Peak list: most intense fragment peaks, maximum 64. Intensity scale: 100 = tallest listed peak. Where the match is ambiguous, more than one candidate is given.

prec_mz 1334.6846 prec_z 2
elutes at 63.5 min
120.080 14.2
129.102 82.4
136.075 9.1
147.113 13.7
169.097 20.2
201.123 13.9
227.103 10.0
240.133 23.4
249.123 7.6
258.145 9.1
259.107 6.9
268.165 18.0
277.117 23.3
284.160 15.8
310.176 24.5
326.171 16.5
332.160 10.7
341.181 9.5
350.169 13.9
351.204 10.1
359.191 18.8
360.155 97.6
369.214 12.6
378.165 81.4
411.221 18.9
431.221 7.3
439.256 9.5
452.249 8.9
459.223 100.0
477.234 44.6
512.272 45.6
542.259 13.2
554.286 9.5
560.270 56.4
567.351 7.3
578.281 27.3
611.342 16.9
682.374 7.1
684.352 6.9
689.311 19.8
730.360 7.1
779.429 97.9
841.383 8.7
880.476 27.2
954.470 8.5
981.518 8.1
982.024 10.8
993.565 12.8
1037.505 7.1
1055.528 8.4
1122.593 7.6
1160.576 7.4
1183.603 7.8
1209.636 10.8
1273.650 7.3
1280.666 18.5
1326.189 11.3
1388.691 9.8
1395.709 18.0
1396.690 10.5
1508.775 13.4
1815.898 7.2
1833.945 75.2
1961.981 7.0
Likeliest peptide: [Formyl]-TFTVTEKPEVIDASELTPAVTTYK, 0.90
Modified residues: formylation on the N-terminus | Chemical formula: C120H190N26O42 | Calculated monoisotopic mass: 2667.3531 Da | Precursor error: +0.6 ppm | Cleavages seen: 20 of 23 | Protein: Immunoglobulin G-binding protein G (spg, P06654) | Protein positions: 277-300 | Measured neutral mass: 2667.355 Da | Order not fixed by the main ion series: T1-F2, P8-V10
Marked peaks:
120.080 14.2 <imm F>
129.102 82.4 <y(1)-H2O+>
136.075 9.1 <imm Y>
147.113 13.7 <y(1)+>
169.097 20.2 <internal PA>
201.123 13.9 <internal TV>
227.103 10.0 <internal PE>
240.133 23.4 <internal EK-H2O>
249.123 7.6 <a(2)+>
258.145 9.1 <internal EK>
259.107 6.9 <b(2)-H2O+>
268.165 18.0 <internal PAV>
277.117 23.3 <b(2)+>
284.160 15.8 <?>
310.176 24.5 <y(2)+>
326.171 16.5 <internal PEV>
332.160 10.7 <?>
341.181 9.5 <internal TEK-H2O>
350.169 13.9 <a(3)+>
351.204 10.1 <?>
359.191 18.8 <internal TEK>
360.155 97.6 <b(3)-H2O+>
369.214 12.6 <internal TPAV>
378.165 81.4 <b(3)+>
411.221 18.9 <y(3)+>
431.221 7.3 <?>
439.256 9.5 <internal PEVI>
452.249 8.9 <?>
459.223 100.0 <b(4)-H2O+>
477.234 44.6 <b(4)+>
512.272 45.6 <y(4)+>
542.259 13.2 <?>
554.286 9.5 <?>
560.270 56.4 <b(5)-H2O+>
567.351 7.3 <?>
578.281 27.3 <b(5)+>
611.342 16.9 <y(5)+>
682.374 7.1 <y(6)+>
684.352 6.9 <?>
689.311 19.8 <b(6)-H2O+>
730.360 7.1 <b(13)++>
779.429 97.9 <y(7)+>
841.383 8.7 <?>
880.476 27.2 <y(8)+>
954.470 8.5 <?>
981.518 8.1 <y(18)++>
982.024 10.8 <y(18)++ isotope>
993.565 12.8 <y(9)+>
1037.505 7.1 <?>
1055.528 8.4 <?>
1122.593 7.6 <y(10)+>
1160.576 7.4 <b(10)+>
1183.603 7.8 <?>
1209.636 10.8 <y(11)+>
1273.650 7.3 <b(11)+>
1280.666 18.5 <y(12)+>
1326.189 11.3 <precursor-NH3++>
1388.691 9.8 <b(12)+>
1395.709 18.0 <y(13)+>
1396.690 10.5 <?>
1508.775 13.4 <y(14)+>
1815.898 7.2 <?>
1833.945 75.2 <y(17)+>
1961.981 7.0 <?>

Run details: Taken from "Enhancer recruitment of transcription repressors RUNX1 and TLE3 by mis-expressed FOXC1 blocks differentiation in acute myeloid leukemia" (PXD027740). Sampled organism(s): Homo sapiens. Sample details: strain: Fujioka; material: cultured cells, crosslinked nuclear lysate; clinical group: acute myeloid leukemia; treatment: IgG isotype control pull-down; extract: RIME immunoprecipitate. Digestion of the proteins employed trypsin. Fragmentation by HCD; spectra measured on Q Exactive.